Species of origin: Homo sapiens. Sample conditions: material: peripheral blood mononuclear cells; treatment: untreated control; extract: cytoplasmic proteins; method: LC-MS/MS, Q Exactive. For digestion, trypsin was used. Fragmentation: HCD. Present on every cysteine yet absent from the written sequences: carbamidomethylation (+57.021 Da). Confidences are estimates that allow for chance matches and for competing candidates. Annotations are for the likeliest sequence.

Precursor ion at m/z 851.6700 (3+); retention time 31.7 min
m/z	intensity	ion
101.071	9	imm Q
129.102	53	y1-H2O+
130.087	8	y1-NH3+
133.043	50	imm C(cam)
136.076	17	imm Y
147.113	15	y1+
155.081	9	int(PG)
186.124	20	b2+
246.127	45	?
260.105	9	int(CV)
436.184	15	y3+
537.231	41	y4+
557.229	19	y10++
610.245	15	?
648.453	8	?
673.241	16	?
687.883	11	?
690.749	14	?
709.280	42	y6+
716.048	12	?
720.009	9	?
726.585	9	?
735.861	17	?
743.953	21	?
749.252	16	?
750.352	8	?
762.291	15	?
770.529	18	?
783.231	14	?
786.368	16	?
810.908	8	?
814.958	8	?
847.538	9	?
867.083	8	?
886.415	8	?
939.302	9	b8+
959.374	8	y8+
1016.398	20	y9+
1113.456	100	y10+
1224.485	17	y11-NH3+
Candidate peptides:
1) GKCECGSCVCIQPGSYGDTCEK as its M+1 isotope (confidence 90%)
PTMs: only the fixed ones | Backbone bonds with an ion: 9 of 21 | Source protein: Integrin beta-3 (ITGB3, P05106) | Location: 605-626 | Residues the ladder does not order: G1-K2, C3-C8, V9-Q12, S15-Y16, G17-D18, C20-E21